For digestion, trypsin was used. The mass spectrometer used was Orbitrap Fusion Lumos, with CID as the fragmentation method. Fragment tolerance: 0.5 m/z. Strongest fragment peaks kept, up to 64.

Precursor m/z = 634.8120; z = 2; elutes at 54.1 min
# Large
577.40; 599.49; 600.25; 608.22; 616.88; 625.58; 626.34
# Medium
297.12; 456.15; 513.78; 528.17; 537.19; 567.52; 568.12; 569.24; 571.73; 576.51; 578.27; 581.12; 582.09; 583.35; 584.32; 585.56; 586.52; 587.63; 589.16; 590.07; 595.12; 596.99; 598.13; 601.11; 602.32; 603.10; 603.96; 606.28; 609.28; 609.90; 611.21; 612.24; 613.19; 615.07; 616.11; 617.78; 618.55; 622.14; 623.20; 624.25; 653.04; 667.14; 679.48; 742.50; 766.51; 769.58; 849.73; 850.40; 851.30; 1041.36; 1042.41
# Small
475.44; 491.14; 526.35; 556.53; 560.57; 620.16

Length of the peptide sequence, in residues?
Residues: 11.

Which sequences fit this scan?
- INSGMVVEYEK (confident)

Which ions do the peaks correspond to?
297.12 = b3-H2O | 568.12 = y4 | 602.32 = b6 | 625.58 = precursor-H2O++ | 667.14 = y5 | 1041.36 = y9 | 1042.41 = y9 isotope